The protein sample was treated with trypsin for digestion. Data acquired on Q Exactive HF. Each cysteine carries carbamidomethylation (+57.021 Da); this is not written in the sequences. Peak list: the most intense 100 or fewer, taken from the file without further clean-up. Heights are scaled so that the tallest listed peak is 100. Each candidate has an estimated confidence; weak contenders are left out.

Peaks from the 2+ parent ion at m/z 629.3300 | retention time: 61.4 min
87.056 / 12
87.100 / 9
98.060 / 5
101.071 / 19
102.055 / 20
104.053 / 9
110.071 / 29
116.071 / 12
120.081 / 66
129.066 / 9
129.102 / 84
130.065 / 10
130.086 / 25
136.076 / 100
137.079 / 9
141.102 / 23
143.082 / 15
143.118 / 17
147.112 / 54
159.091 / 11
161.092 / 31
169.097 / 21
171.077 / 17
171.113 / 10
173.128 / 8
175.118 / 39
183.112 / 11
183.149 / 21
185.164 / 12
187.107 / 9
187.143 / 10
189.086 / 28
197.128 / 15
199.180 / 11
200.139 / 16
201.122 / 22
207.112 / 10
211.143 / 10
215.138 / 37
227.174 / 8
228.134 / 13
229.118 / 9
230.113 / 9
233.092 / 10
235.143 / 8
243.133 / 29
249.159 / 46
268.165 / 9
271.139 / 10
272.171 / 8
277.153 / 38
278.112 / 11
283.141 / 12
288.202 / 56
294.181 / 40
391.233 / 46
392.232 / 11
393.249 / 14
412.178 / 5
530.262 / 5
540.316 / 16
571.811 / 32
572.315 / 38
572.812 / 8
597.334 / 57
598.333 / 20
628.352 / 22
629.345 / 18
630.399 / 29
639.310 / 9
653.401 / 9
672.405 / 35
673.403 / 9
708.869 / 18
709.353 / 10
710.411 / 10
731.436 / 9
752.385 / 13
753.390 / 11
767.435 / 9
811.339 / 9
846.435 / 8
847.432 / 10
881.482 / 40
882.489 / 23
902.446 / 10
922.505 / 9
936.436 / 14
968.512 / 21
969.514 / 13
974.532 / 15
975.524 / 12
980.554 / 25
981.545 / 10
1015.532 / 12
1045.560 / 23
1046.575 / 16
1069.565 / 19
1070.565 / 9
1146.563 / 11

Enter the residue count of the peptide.
The peptide has 11 residues.

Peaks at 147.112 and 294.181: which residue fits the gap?
The gap equals 147.069 and corresponds to phenylalanine (F), which has a residue mass of 147.068.

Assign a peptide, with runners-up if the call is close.
1. TSTSNNIFVFK 0.99

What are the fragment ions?
- 147.11: y1
- 294.18: y2
- 393.25: y3
- 540.32: y4
- 653.40: y5
- 767.44: y6
- 881.48: y7
- 968.51: y8
- 1069.57: y9
- 189.09: b2
- 129.10: y1-H2O
- 130.09: y1-NH3
- 277.15: y2-NH3
- 171.08: b2-H2O
- 161.09: a2
- 87.06: immonium N
- 120.08: immonium F
- 882.49: y7+i
- 969.51: y8+i
- 1070.57: y9+i

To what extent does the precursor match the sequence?
+4.2 ppm, based on a calculated m/z of 629.3273.